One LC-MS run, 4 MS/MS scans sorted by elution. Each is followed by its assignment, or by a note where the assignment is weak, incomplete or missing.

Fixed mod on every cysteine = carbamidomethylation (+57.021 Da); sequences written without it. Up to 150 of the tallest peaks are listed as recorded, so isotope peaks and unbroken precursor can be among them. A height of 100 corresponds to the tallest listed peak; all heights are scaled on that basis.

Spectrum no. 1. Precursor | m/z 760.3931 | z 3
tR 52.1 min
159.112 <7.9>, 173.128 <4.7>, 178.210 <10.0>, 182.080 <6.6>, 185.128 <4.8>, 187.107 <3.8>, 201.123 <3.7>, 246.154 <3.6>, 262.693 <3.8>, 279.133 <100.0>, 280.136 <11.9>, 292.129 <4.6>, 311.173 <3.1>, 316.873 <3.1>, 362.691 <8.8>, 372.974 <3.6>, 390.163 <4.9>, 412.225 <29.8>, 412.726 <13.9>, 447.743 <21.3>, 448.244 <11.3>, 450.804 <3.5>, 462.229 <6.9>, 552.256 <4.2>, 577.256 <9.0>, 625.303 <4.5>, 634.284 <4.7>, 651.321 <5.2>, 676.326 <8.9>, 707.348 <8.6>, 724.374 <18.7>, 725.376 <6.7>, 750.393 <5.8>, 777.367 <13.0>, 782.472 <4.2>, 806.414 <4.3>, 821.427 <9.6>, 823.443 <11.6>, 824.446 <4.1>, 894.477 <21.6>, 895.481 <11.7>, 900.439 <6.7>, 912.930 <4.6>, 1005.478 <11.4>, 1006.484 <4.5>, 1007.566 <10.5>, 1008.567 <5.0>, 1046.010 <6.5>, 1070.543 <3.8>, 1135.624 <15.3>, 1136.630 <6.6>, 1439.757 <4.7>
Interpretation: ALDKLGIAYETVDITVDSEAR (90%)
Fragment ions:
| m/z | ion |
|---|---|
| 777.367 | y7 |
| 1005.478 | y9 |
| 577.256 | y5 |
| 676.326 | y6 |
| 462.229 | y4 |
| 185.128 | b2 |
| 1006.484 | y9 iso1 |
| 782.472 | b8 |
| 246.154 | y2 |

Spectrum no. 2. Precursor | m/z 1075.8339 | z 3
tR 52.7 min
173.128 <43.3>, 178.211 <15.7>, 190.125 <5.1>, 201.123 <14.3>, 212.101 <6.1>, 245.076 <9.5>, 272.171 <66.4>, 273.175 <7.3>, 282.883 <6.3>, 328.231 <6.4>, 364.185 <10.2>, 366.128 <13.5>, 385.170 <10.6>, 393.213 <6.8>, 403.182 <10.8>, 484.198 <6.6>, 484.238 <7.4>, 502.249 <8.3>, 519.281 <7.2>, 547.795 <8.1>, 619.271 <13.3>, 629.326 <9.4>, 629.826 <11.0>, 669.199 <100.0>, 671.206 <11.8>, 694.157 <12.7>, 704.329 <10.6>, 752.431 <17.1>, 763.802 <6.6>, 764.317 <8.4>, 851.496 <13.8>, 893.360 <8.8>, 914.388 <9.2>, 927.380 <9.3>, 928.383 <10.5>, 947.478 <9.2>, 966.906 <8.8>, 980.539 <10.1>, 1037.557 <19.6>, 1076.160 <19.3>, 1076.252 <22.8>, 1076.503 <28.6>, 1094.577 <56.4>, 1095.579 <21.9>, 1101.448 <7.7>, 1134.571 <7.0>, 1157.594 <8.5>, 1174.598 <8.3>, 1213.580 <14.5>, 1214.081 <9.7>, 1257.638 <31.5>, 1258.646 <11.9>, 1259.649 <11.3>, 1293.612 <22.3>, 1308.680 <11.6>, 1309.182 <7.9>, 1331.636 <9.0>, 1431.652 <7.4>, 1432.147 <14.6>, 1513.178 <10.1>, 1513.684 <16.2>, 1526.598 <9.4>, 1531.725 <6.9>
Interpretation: SLYSDAYYTRDEFDELYGGEVYNTVKK (90%)
Fragment ions:
| m/z | ion |
|---|---|
| 1094.577 | y10 |
| 173.128 | a2 |
| 1257.638 | y11 |
| 1095.579 | y10 iso1 |
| 1037.557 | y9 |
| 752.431 | y6 |
| 1513.684 | y25 2+ iso1 |
| 1432.147 | y24 2+ iso1 |
| 1213.580 | y20 2+ |
| 201.123 | b2 |
| 851.496 | y7 |
| 366.128 | int YSD |
| 619.271 | b6-H2O |
| 1258.646 | y11 iso1 |
| 1259.649 | y11 iso2 |
| 629.826 | y11 2+ iso1 |
| 928.383 | b15 2+ |
| 364.185 | b3 |
| 1513.178 | y25 2+ |
| 980.539 | y8 |
| 1214.081 | y20 2+ iso1 |
| 629.326 | y11 2+ |
| 547.795 | y10 2+ |
| 1431.652 | y24 2+ |
| 519.281 | y9 2+ |

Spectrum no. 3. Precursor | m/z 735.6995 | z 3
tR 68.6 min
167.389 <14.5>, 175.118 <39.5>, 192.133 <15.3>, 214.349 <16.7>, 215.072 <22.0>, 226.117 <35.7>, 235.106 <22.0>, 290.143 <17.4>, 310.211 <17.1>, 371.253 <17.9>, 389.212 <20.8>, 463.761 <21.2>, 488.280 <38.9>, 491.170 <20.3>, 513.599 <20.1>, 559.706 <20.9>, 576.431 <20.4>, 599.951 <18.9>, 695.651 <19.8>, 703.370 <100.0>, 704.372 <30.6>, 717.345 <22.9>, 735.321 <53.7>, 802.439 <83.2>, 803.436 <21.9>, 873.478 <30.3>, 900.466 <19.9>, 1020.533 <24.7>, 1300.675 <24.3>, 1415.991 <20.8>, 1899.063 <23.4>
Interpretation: ATAYAYLSAASDFAVSQVVDR (90%)
Fragment ions:
| m/z | ion |
|---|---|
| 703.370 | y6 |
| 802.439 | y7 |
| 175.118 | y1 |
| 488.280 | y4 |
| 226.117 | b3-H2O |
| 704.372 | y6 iso1 |
| 873.478 | y8 |
| 1020.533 | y9 |
| 717.345 | y14-H2O 2+ |
| 235.106 | int AY |
| 803.436 | y7 iso1 |
| 389.212 | y3 |
| 290.143 | y2 |

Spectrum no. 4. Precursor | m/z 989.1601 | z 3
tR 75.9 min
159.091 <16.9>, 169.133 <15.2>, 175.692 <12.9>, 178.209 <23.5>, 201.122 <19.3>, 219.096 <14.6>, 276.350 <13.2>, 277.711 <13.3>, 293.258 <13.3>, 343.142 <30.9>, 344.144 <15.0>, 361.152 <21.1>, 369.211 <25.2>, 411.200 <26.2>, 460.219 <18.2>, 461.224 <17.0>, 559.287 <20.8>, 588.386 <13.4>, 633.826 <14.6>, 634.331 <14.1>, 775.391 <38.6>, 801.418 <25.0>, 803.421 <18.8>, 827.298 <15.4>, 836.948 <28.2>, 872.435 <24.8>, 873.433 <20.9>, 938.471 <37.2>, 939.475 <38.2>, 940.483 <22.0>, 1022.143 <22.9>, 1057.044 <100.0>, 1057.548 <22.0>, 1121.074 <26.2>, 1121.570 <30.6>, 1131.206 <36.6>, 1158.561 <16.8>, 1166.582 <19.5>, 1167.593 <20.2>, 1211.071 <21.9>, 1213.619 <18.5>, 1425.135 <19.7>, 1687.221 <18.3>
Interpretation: (-17.03)-QLWENAGAPEVDPDRFAVVIGTGLGGGEK (60%)
Fragment ions:
| m/z | ion |
|---|---|
| 1057.044 | y21 2+ |
| 775.391 | y9 |
| 1121.570 | y23 2+ iso1 |
| 836.948 | y17 2+ |
| 1121.074 | y23 2+ |
| 411.200 | b3 |
| 1057.548 | y21 2+ iso1 |
| 1213.619 | y25 2+ |
| 159.091 | imm. W |
| 344.144 | int EVD |

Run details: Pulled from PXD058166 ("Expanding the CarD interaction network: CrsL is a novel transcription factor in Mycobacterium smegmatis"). Sample: Mycolicibacterium smegmatis. The sample: material: cells; genotype: ApeB-FLAG; treatment: anhydrotetracycline induction; dose: 10 ng/mL anhydrotetracycline; time: stationary phase (24 h); medium: Middlebrook 7H9 with 0.2% glycerol and 0.05% Tween 80; extract: anti-FLAG immunoprecipitation eluate. Digestion enzyme: trypsin. Recorded with HCD fragmentation (instrument: Orbitrap Fusion Lumos).